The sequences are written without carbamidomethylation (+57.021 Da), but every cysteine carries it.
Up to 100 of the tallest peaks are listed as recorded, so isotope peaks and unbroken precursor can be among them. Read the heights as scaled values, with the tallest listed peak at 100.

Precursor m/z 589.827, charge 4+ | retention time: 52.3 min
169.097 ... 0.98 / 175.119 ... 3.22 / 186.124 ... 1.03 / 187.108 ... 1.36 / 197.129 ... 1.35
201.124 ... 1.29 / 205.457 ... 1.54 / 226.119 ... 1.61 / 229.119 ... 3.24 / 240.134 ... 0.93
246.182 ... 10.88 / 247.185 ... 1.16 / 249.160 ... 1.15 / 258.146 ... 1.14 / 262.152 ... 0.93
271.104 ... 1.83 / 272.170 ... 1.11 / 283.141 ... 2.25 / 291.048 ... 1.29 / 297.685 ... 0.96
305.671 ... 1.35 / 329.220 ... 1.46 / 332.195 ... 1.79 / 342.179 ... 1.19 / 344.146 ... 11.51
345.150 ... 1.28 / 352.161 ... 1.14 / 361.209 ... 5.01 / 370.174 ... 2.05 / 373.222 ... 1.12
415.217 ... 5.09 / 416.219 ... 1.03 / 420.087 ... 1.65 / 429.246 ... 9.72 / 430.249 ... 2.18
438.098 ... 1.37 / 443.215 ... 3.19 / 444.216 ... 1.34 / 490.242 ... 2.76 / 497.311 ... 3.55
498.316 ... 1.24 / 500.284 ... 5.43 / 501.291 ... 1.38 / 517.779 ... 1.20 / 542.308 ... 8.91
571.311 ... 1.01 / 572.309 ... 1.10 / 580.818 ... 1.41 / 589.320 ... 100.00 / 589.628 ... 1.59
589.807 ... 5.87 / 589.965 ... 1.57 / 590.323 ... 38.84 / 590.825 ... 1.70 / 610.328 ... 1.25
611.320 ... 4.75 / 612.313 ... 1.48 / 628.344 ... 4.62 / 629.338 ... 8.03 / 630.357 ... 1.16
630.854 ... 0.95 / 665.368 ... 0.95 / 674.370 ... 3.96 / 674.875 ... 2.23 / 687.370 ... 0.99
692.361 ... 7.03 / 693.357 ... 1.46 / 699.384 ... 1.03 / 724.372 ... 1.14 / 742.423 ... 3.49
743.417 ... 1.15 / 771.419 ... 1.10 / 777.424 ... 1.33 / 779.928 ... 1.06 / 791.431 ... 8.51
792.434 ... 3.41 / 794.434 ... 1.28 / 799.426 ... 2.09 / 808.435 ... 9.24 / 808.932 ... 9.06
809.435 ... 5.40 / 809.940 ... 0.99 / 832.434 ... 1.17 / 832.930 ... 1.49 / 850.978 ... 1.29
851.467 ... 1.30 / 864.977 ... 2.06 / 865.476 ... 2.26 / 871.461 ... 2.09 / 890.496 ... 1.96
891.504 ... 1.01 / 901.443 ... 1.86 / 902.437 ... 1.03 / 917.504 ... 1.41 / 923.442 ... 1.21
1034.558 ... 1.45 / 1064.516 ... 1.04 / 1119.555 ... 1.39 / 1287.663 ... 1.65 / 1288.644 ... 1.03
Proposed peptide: KSLPAPVAQRPDSPGGGLQAPGQK - high, 90%
Mods: none
Chemical formula: C102H170N32O32
Bonds covered: 11 of 23
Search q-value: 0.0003
From protein: Intracellular hyaluronan-binding protein 4 (HABP4, Q5JVS0)
Order not shown by the fragments: K1-L3, P4-A5, A8-S13, P14-G16, G22-K24
Peak assignments: int(APG) (226.119); b5(2+) (249.160); y2-NH3 (258.146); int(PGQ) (283.141); b6(2+) (297.685); b3 (329.220); y3 (332.195); y4 (429.246); y4 isotope (430.249); b5 (497.311); b5 isotope (498.316); y5 (500.284); y5 isotope (501.291); y6-NH3 (611.320); y6 (628.344); b13-H2O(2+) (665.368); b13(2+) (674.370); b13(2+) isotope (674.875); y15-NH3(2+) (724.372); b16-NH3(2+) (771.419); b16(2+) (779.928); b17-H2O(2+) (799.426); b17(2+) (808.435); b17(2+) isotope (808.932); b17(2+) 2nd isotope (809.435); b17(2+) 3rd isotope (809.940); y17(2+) (832.434); y17(2+) isotope (832.930); b18(2+) (864.977); b18(2+) isotope (865.476)

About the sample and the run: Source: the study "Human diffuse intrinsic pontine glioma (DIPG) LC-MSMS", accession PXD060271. The sample derives from Homo sapiens. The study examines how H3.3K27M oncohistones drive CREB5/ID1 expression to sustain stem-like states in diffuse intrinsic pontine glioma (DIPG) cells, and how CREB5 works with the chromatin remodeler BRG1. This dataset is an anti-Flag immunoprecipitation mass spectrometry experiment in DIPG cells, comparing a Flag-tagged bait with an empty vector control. Sample details: material: cells; extract: anti-Flag immunoprecipitation. The digestion used trypsin. Instrument and fragmentation method: Q Exactive HF, HCD.